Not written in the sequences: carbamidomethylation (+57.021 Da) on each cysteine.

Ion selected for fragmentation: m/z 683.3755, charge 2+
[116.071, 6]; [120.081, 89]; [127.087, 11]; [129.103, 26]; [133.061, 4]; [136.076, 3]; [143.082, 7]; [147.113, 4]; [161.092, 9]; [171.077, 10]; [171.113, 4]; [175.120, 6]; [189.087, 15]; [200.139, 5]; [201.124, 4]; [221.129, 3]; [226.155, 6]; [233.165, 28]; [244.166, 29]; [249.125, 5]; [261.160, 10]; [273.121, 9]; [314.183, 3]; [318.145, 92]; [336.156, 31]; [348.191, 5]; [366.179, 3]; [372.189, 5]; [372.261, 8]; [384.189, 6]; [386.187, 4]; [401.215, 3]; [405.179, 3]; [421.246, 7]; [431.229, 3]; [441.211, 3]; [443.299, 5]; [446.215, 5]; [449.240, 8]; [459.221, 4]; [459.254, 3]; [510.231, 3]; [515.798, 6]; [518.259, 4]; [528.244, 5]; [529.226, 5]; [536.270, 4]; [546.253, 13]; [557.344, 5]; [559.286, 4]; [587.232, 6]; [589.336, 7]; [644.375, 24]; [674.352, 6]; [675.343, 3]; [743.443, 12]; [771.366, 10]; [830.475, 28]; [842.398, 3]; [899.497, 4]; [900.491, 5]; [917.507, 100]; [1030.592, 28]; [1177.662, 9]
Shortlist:
- STFISSVSNAKPK [0.99]
Precursor error: +4.7 ppm; Share of listed intensity explained: 83%; Backbone bonds with an ion: 11 of 12
Peak identities:
imm. F	120.08
y1-H2O	129.10
y1	147.11
a2	161.09
b2-H2O	171.08
b2	189.09
int(AK)	200.14
int(IS)	201.12
int(TF-CO)	221.13
y2-H2O	226.16
int(FI-CO)	233.17
y2	244.17
int(TF)	249.13
int(FI)	261.16
int(SNA)	273.12
int(NAK)	314.18
b3-H2O	318.15
b3	336.16
int(FIS)	348.19
int(VSNA)	372.19
y3	372.26
int(SNAK)	401.22
a4	421.25
b4-H2O	431.23
y4	443.30
b4	449.24
y9++	459.25
y10++	515.80
b5-H2O	518.26
b5	536.27
y5	557.34
y11++	589.34
y6	644.38
y7	743.44
y8	830.48
y9-H2O	899.50
y9	917.51
y10	1030.59
y11	1177.66

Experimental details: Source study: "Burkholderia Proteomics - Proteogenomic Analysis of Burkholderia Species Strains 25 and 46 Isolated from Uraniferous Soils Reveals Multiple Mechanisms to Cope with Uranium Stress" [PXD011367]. The sample under study is from Burkholderia sp. H5.7(2011). Sample details: strain: SRS-46; genome: SAMN08567954; material: cells; treatment: untreated (no uranium); dose: 0 µM uranium; time: 1 day; medium: 4 M medium with 0.04% yeast extract. The sample was digested using trypsin. Acquisition instrument: Q Exactive.